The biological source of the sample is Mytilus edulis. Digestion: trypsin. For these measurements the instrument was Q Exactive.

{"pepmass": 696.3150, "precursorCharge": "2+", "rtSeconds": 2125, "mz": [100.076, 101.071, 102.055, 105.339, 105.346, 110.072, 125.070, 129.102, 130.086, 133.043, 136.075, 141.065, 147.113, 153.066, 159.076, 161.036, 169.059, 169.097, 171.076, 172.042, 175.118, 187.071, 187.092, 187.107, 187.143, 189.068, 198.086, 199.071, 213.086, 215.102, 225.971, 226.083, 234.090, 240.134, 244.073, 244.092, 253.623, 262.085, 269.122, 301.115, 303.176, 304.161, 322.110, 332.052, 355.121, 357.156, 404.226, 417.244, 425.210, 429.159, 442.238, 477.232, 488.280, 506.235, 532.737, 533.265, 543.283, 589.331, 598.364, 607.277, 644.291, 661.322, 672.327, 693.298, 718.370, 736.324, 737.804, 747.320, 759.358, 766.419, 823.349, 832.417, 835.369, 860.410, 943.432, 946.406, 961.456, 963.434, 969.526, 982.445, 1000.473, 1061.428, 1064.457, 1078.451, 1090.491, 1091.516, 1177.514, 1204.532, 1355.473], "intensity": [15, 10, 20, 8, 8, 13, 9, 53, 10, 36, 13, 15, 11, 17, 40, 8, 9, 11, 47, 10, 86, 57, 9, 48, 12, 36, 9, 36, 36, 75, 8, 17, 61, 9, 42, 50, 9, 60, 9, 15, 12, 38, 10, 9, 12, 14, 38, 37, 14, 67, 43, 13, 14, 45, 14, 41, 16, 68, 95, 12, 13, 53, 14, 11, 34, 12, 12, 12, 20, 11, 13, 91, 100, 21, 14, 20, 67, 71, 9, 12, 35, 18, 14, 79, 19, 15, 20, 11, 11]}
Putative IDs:
- VDVDQC[Propionamide]QETGAR, 90%
Theoretical neutral mass: 1390.6147 Da | Error: +0.5 ppm | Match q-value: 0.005 | Order taken from the database: V1-D2, G10-A11
Peak identities: 101.071: immonium Q; 102.055: immonium E; 175.118: y1; 187.107: a2; 215.102: b2; 303.176: y3; 404.226: y4; 533.265: y5; 644.291: y6-NH3; 661.322: y6; 835.369: y7; 946.406: y8-NH3; 963.434: y8; 1061.428: y9-NH3; 1078.451: y9; 1177.514: y10